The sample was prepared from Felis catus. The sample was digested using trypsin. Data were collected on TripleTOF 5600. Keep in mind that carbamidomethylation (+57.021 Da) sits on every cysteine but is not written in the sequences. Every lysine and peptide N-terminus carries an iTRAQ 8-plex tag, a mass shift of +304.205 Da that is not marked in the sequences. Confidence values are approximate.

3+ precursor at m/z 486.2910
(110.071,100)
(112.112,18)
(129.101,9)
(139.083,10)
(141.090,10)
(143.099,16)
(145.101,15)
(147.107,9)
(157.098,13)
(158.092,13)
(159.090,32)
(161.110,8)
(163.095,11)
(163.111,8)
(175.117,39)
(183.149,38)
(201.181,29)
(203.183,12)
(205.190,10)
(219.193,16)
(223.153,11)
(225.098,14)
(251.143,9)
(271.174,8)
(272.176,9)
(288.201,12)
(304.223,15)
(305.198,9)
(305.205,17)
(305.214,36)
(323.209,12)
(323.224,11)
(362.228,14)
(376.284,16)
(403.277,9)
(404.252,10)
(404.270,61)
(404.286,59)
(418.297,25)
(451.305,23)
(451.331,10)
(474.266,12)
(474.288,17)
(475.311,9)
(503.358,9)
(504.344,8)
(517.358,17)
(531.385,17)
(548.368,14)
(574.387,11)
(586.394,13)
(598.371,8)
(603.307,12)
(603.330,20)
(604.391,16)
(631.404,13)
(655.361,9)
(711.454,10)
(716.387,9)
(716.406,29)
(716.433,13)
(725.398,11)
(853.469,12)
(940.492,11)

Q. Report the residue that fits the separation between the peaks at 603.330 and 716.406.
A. It works out to 113.076, which fits leucine or isoleucine (L/I) (residue mass 113.084).

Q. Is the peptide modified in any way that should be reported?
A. No, none to report.

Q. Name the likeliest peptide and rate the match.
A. VISHLEWIR (99%)

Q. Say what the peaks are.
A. 175.12 y1, 288.20 y2, 474.29 y3, 603.33 y4, 716.41 y5, 853.47 y6, 940.49 y7, 404.29 b1, 517.36 b2, 604.39 b3, 158.09 y1-NH3, 271.17 y2-NH3, 586.39 b3-H2O, 362.23 b4-H2O^2, 376.28 a1, 110.07 Imm-H, 159.09 Imm-W

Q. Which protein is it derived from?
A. Peptidase S1 domain-containing protein (A0ABI8AK31), residues 325 to 333; it is shared, with other genes numbering 1.

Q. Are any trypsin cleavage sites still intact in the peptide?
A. No missed cleavages.

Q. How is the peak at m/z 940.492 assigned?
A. m/z 940.492 is labelled y7, which refers to the last 7 residues (SHLEWIR), charge 1+.

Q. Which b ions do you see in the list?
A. b1, b2 and b3.